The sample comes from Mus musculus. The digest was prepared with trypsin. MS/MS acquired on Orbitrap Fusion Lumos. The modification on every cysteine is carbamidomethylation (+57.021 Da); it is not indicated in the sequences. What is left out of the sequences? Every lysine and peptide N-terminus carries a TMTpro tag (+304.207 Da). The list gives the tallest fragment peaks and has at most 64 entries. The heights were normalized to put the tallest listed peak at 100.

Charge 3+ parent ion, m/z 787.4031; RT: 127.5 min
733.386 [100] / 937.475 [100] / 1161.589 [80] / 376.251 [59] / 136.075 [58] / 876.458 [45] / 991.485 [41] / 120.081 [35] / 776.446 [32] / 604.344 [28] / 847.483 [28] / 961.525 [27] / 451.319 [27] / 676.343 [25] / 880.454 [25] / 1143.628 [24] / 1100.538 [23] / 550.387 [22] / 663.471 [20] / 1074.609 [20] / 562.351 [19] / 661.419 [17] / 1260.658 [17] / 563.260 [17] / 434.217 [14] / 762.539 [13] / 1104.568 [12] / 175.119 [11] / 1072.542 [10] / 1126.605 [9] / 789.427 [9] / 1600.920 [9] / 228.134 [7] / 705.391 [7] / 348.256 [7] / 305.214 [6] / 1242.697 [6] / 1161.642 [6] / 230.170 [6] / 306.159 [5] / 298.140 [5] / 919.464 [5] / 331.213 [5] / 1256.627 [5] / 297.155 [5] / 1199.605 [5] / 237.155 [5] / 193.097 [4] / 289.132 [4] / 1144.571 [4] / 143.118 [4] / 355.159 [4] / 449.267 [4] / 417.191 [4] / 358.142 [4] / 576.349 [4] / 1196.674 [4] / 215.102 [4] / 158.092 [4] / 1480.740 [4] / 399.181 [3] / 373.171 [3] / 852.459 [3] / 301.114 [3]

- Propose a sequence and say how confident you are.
  APMEFGYVGIDSILEQMR 99%

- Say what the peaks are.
  120.081 imm F; 136.075 imm Y; 158.092 y1-NH3; 175.119 y1; 289.132 y2-NH3; 305.214 intact tag; 306.159 y2; 348.256 a1; 358.142 int(PME); 373.171 int(GIDS); 376.251 b1; 417.191 y3-NH3; 434.217 y3; 563.260 y4; 576.349 a3; 604.344 b3; 676.343 y5; 705.391 a4; 733.386 b4; 789.427 y6; 852.459 a5; 876.458 y7; 880.454 b5; 919.464 b6-H2O; 937.475 b6; 991.485 y8; 1072.542 a7; 1100.538 b7; 1104.568 y9; 1144.571 y10-NH3; 1161.589 y10; 1199.605 b8; 1256.627 b9; 1260.658 y11; 1480.740 y13

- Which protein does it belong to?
  Septin-9 (Septin9, Q80UG5), residues 270 to 287.

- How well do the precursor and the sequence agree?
  Calculated m/z: 787.4032; error: -0.1 ppm.